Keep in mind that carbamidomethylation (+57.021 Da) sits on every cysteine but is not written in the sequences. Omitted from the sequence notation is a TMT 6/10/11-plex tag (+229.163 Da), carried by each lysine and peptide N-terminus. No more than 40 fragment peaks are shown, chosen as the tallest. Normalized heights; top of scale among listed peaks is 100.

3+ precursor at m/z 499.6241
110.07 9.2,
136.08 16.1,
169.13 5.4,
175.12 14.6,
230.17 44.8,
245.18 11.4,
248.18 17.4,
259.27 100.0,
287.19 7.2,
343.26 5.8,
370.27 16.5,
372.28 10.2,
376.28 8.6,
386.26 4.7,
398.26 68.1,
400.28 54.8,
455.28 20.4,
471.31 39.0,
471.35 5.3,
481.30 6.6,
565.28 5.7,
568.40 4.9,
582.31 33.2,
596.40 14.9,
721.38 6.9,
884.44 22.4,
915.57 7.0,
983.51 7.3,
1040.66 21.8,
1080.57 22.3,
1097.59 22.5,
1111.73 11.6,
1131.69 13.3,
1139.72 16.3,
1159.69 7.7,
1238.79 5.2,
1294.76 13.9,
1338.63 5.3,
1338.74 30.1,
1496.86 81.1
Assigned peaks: {"y1": 175.12, "y4": 582.31, "y8": 1097.59, "b1": 287.19, "b2": 400.28, "b4": 596.40, "b6": 915.57, "b8": 1159.69, "y4-NH3": 565.28, "y5-NH3": 721.38, "y6-NH3": 884.44, "y7-NH3": 983.51, "y8-NH3": 1080.57, "a2": 372.28, "a4": 568.40, "a8": 1131.69, "p": 1496.86, "imm(Y)": 136.08, "cleaved tag": 230.17}
Suggested sequence: GIPVYRPFYR
How sure: secure
Close rivals: nothing close
Modified residues: only the fixed ones | Elemental formula: C70[13C]4H110N17[15N]O15 | Precursor mass error: +0.1 ppm | Explained intensity: 48% | Cleavages seen: 6 of 9 | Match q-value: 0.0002 | From protein: Putative teichuronic acid biosynthesis glycosyltransferase TuaC (tuaC, O32272) | Residues: 70-79 | Observed mass: 1495.850 Da

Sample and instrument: Organism of origin: Bacillus subtilis PY79. Sample details: strain: PY79; material: mature spores; extract: high pH reversed-phase peptide fraction; fraction: 7. Proteins were proteolysed with trypsin. Mass spectrometer used: Orbitrap Fusion.